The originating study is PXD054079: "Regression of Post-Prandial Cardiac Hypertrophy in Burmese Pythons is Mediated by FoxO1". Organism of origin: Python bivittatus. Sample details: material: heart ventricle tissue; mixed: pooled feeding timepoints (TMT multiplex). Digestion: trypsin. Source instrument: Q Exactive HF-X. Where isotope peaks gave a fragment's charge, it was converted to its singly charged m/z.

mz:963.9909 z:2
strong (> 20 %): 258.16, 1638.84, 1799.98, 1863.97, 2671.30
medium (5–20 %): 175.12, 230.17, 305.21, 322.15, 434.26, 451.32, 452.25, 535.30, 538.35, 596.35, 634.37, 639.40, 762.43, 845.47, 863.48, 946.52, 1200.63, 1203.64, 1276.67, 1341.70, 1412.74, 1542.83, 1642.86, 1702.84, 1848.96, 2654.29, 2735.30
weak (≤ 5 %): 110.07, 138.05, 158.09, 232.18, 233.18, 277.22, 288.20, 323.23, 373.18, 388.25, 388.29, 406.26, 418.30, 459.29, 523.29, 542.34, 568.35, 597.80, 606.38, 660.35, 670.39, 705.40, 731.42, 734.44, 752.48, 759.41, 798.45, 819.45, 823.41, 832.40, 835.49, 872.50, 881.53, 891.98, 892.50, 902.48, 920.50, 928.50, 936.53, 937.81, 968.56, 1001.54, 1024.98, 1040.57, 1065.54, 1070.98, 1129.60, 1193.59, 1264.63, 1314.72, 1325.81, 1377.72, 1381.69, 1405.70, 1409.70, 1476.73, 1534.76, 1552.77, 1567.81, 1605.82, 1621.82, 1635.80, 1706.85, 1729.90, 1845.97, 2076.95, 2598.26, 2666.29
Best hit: (tmtpro)-M(ox)AHYLEQALLDM(ox)R [0.90]
Modifications: a TMTpro tag on the N-terminus, oxidation on M1 and oxidation on M12; Monoisotopic mass: 1925.9664 Da; Error: +0.4 ppm; Share of listed intensity explained: 22%; Cleavages seen: 10 of 12; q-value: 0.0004; From protein: Carnitine O-acetyltransferase (CRAT, A0A9F2RDZ1); Organism: Python bivittatus; Neutral mass: 1925.967 Da
Annotation:
175.12,y(1)
322.15,y(2)
452.25,b(1)
523.29,b(2)
660.35,b(3)
823.41,b(4)
1065.54,b(6)
1193.59,b(7)
1264.63,b(8)
1377.72,b(9)
1605.82,b(11)
158.09,y(1)-NH3
258.16,y(2)-CH4SO
373.18,y(3)-CH4SO
670.39,y(6)-CH4SO
798.45,y(7)-CH4SO
1040.57,y(9)-CH4SO
1203.64,y(10)-CH4SO
459.29,b(2)-CH4SO
596.35,b(3)-CH4SO
759.41,b(4)-CH4SO
872.50,b(5)-CH4SO
1001.54,b(6)-CH4SO
1129.60,b(7)-CH4SO
1200.63,b(8)-CH4SO
110.07,immonium H
305.21,cleaved tag